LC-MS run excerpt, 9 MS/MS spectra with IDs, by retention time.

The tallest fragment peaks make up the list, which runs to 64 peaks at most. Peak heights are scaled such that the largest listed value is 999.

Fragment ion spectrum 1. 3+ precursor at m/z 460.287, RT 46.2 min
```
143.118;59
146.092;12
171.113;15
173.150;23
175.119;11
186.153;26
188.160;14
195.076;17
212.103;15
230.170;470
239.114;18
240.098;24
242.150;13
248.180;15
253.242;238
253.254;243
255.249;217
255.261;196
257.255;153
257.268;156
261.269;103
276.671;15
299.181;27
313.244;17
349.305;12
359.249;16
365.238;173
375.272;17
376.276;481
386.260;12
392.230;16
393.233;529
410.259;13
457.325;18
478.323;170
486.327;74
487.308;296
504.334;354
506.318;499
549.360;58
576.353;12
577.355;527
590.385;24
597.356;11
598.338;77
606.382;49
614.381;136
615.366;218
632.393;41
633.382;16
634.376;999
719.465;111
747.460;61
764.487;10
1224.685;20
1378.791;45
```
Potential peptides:
  [TMT6plex]-YIAGLQQK[TMT6plex]: almost certain
Calculated monoisotopic mass: 1377.8386 Da | Explained intensity: 74%
Assignments:
376.28 → y1
504.33 → y2
632.39 → y3
393.23 → b1
506.32 → b2
577.36 → b3
634.38 → b4
747.46 → b5
359.25 → y1-NH3
486.33 → y2-H2O
487.31 → y2-NH3
614.38 → y3-H2O
615.37 → y3-NH3
365.24 → a1
478.32 → a2
549.36 → a3
606.38 → a4
719.47 → a5
143.12 → int GL-CO
171.11 → int GL
242.15 → int LQ
230.17 → whole tag

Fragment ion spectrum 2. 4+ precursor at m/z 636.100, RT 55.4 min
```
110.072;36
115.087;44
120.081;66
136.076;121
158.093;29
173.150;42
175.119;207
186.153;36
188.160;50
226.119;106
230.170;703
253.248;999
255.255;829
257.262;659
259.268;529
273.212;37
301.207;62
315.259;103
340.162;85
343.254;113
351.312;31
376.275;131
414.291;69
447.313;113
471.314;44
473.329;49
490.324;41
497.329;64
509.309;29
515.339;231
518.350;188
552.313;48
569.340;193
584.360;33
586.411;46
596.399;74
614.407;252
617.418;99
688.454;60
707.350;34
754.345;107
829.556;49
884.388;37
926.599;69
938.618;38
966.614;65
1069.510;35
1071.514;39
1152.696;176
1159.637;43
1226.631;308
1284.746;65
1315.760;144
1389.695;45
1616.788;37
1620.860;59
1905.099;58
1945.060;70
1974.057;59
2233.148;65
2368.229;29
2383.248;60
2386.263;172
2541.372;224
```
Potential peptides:
  [+229.1629]-LFC[+45.9877]DK[+229.1629]DYPEK[+229.1629]PPTVR: highly likely
Assignments:
175.12 → y1
569.34 → y5
926.60 → y6
1152.70 → y8
1315.76 → y9
343.25 → b1
490.32 → b2
754.35 → b4
1226.63 → b6
1389.70 → b7
158.09 → y1-NH3
552.31 → y5-NH3
315.26 → a1
2541.37 → parent
584.36 → int PEK[+229.1629]
120.08 → imm. F
136.08 → imm. Y
230.17 → whole tag

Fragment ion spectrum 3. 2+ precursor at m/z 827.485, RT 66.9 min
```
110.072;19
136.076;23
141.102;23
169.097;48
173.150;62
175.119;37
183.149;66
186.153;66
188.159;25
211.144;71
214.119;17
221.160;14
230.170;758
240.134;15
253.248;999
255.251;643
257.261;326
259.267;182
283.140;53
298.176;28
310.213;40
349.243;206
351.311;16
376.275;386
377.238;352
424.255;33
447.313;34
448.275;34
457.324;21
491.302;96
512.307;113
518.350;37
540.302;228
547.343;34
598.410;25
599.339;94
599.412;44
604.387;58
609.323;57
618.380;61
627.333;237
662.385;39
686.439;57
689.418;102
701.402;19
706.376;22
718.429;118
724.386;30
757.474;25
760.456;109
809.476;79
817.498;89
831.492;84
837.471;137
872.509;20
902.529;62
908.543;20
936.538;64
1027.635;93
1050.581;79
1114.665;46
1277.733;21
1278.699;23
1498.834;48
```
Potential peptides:
  [TMT6plex]-FYSPIVNIDK[TMT6plex]: almost certain
Calculated monoisotopic mass: 1652.9543 Da | Explained intensity: 50%
Assignments:
376.28 → y1
491.30 → y2
604.39 → y3
718.43 → y4
817.50 → y5
1027.64 → y7
1114.67 → y8
1277.73 → y9
377.24 → b1
540.30 → b2
627.33 → b3
724.39 → b4
837.47 → b5
936.54 → b6
1050.58 → b7
1278.70 → b9
701.40 → y4-NH3
609.32 → b3-H2O
706.38 → b4-H2O
349.24 → a1
512.31 → a2
599.34 → a3
809.48 → a5
908.54 → a6
298.18 → int SPI
310.21 → int PIV
424.26 → int PIVN
136.08 → imm. Y
230.17 → whole tag

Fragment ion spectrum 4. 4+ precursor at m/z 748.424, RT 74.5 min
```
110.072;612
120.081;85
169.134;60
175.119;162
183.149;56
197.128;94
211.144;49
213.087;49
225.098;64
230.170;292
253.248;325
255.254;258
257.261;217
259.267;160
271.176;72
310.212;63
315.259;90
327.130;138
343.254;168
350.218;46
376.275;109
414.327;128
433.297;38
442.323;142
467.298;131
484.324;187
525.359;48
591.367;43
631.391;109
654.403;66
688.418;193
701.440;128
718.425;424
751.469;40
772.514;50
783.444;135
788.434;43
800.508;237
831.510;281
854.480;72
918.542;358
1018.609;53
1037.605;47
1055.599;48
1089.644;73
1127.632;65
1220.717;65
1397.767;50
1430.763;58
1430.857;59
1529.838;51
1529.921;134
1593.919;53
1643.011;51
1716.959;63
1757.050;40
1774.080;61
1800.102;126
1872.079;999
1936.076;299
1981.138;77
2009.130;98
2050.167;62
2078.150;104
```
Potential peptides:
  [TMT6plex]-LVM[Oxidation]EEAPLRPLVLGGDHSISFPVIR: highly likely
Calculated monoisotopic mass: 2989.6626 Da | Explained intensity: 62%
Assignments:
175.12 → y1
484.32 → y4
631.39 → y5
718.43 → y6
831.51 → y7
918.54 → y8
1055.60 → y9
343.25 → b1
442.32 → b2
1593.92 → b12
1936.08 → b16
271.18 → y2-NH3
467.30 → y4-NH3
525.36 → b3-CH4SO
654.40 → b4-CH4SO
783.44 → b5-CH4SO
854.48 → b6-CH4SO
1220.72 → b9-CH4SO
1430.86 → b11-CH4SO
1529.92 → b12-CH4SO
1643.01 → b13-CH4SO
1757.05 → b15-CH4SO
1872.08 → b16-CH4SO
2009.13 → b17-CH4SO
315.26 → a1
414.33 → a2
310.21 → int PLV
110.07 → imm. H
120.08 → imm. F
230.17 → whole tag
Probably co-isolated: [TMT6plex]-TILSGVPDNIVLTPGTGK[TMT6plex], 3+, precursor 747.45. Ions: y1 376.28, y2 433.30, y4 591.37, y5 688.42, b5 701.44, b6 800.51

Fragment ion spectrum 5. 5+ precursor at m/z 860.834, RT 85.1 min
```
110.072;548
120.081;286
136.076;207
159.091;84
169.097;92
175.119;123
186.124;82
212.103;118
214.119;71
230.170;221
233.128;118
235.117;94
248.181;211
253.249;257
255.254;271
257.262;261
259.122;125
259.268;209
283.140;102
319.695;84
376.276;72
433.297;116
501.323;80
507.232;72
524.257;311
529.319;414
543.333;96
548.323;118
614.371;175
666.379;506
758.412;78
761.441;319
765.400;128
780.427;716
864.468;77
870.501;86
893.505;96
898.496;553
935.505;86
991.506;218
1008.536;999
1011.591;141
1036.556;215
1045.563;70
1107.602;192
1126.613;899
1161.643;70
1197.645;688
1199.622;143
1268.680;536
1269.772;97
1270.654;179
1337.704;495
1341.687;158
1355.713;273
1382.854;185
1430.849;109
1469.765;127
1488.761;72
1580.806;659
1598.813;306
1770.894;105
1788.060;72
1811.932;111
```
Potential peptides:
  [TMT6plex]-ALEAFHLDAASWGVNVQPYSGSPANFAAYTAVLQPHDR: almost certain
Calculated monoisotopic mass: 4299.1340 Da | Explained intensity: 59%
Assignments:
175.12 → y1
524.26 → y4
765.40 → y6
864.47 → y7
935.51 → y8
1036.56 → y9
1199.62 → y10
1270.65 → y11
1341.69 → y12
1488.76 → y13
1770.89 → y16
543.33 → b3
614.37 → b4
761.44 → b5
898.50 → b6
1011.59 → b7
1126.61 → b8
1197.65 → b9
1268.68 → b10
1355.71 → b11
1598.81 → b13
1811.93 → b15
507.23 → y4-NH3
1337.70 → b11-H2O
1580.81 → b13-H2O
870.50 → a6
169.10 → int PA
186.12 → int VN-CO
214.12 → int VN
235.12 → int PH
283.14 → int PAN
110.07 → imm. H
120.08 → imm. F
136.08 → imm. Y
159.09 → imm. W
230.17 → whole tag

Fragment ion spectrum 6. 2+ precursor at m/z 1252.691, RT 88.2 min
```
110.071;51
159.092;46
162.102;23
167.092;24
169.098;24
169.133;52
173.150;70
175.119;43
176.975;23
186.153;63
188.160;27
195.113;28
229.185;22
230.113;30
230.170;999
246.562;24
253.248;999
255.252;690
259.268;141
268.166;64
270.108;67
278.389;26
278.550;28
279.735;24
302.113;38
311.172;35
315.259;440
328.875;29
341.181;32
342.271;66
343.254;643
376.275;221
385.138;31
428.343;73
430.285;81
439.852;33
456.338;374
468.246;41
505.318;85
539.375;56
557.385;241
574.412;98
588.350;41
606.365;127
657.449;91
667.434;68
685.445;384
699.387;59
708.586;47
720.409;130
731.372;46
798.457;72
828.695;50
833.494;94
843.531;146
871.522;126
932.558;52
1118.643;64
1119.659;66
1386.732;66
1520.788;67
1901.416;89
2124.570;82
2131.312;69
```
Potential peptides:
  [TMT6plex]-IITQWIGTEDWVLNTEK[TMT6plex]: almost certain
Calculated monoisotopic mass: 2503.3728 Da | Explained intensity: 56%
Assignments:
376.28 → y1
505.32 → y2
606.37 → y3
720.41 → y4
833.49 → y5
932.56 → y6
1118.64 → y7
1520.79 → y11
343.25 → b1
456.34 → b2
557.39 → b3
685.45 → b4
871.52 → b5
588.35 → y3-H2O
539.38 → b3-H2O
667.43 → b4-H2O
315.26 → a1
428.34 → a2
657.45 → a4
843.53 → a5
230.11 → int TQ
302.11 → int DW
159.09 → imm. W
230.17 → whole tag

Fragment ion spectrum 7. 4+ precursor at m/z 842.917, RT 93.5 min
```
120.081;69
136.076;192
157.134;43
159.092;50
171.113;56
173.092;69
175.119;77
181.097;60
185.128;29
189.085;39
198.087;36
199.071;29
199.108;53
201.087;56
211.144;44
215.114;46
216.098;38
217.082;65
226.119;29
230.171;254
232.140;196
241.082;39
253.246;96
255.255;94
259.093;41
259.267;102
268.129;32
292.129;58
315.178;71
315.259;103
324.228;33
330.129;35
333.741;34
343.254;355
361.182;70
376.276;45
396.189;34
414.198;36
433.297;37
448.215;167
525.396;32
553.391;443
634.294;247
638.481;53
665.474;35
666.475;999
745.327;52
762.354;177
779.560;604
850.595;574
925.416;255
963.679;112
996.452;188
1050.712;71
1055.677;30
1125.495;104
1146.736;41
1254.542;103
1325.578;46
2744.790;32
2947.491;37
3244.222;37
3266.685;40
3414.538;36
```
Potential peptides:
  [+229.1629]-IPLILALSNPTSQSEC[+45.9877]TAEEAYQWSEGR: highly likely
Assignments:
175.12 → y1
232.14 → y2
361.18 → y3
181.10 → y3++
448.22 → y4
634.29 → y5
762.35 → y6
925.42 → y7
996.45 → y8
1125.50 → y9
1254.54 → y10
1325.58 → y11
343.25 → b1
553.39 → b3
666.48 → b4
779.56 → b5
850.60 → b6
963.68 → b7
1050.71 → b8
215.11 → y2-NH3
216.10 → y4-NH3++
745.33 → y6-NH3
1146.74 → b9-H2O
315.26 → a1
525.40 → a3
638.48 → a4
157.13 → int LA-CO
171.11 → int PT-CO
173.09 → int TA
185.13 → int LA
189.09 → int TS
199.07 → int SE-H2O
199.11 → int PT
201.09 → int AE
211.14 → int PL
217.08 → int SE
241.08 → int EE-H2O
259.09 → int EE
292.13 → int YQ
324.23 → int PLI
330.13 → int AEE
414.20 → int PTSQ
136.08 → imm. Y
159.09 → imm. W
230.17 → whole tag

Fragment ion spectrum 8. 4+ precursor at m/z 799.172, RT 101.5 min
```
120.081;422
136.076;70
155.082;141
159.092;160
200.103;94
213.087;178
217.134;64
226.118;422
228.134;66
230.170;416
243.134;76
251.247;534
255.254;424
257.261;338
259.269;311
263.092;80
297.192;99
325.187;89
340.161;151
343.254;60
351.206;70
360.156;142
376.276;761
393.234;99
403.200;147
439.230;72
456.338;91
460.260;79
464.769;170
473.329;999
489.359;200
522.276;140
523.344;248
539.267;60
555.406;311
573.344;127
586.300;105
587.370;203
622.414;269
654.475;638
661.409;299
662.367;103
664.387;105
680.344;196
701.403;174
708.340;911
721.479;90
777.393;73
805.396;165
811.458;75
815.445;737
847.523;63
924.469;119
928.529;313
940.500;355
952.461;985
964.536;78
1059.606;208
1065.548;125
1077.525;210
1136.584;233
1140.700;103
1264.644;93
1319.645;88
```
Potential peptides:
  [TMT6plex]-YEGEPFLAQVWPGAVNFPDFLNPK[TMT6plex]: almost certain
Calculated monoisotopic mass: 3192.6690 Da | Explained intensity: 49%
Assignments:
376.28 → y1
473.33 → y2
587.37 → y3
847.52 → y5
1059.61 → y7
393.23 → b1
522.28 → b2
708.34 → b4
805.40 → b5
952.46 → b6
1065.55 → b7
1136.58 → b8
1264.64 → b9
680.34 → a4
777.39 → a5
924.47 → a6
226.12 → int PGA
228.13 → int GAV
325.19 → int LNP
360.16 → int FPD
439.23 → int PGAVN
586.30 → int PGAVNF
120.08 → imm. F
136.08 → imm. Y
159.09 → imm. W
230.17 → whole tag

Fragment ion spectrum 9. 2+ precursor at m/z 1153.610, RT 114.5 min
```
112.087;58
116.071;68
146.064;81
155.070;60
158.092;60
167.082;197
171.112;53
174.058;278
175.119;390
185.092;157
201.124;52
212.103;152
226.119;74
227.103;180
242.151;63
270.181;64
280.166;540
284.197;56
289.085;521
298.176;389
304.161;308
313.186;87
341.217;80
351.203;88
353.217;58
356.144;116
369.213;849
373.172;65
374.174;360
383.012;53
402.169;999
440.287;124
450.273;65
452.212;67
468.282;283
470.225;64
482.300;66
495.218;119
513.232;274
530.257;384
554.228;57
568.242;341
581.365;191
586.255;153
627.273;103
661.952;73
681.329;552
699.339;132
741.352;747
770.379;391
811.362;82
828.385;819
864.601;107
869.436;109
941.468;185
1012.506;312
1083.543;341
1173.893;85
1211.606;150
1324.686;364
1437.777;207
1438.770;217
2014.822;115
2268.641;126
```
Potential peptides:
  [Acetyl]-MDLPSLAVILQAALSPNPEER: almost certain
Calculated monoisotopic mass: 2305.1988 Da | Explained intensity: 88%
Assignments:
175.12 → y1
304.16 → y2
530.26 → y4
741.35 → y6
828.39 → y7
941.47 → y8
1012.51 → y9
1083.54 → y10
1211.61 → y11
1324.69 → y12
1437.78 → y13
174.06 → b1
289.09 → b2
402.17 → b3
586.26 → b5
699.34 → b6
770.38 → b7
869.44 → b8
158.09 → y1-NH3
513.23 → y4-NH3
627.27 → y5-NH3
811.36 → y7-NH3
568.24 → b5-H2O
681.33 → b6-H2O
146.06 → a1
374.17 → a3
167.08 → int PS-H2O
171.11 → int AV
185.09 → int PS
201.12 → int SL
212.10 → int PN
227.10 → int PE
242.15 → int LQ
280.17 → int LPS-H2O
284.20 → int LAV
298.18 → int LPS
313.19 → int LQA
356.14 → int PEE
369.21 → int PSLA
468.28 → int PSLAV
581.37 → int PSLAVI
112.09 → imm. R-NH3
1438.77 → y13 13C

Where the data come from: Sampled organism(s): Lathyrus oleraceus subsp. oleraceus. Proteins were subjected to digestion with trypsin. Instrument of acquisition: Q Exactive.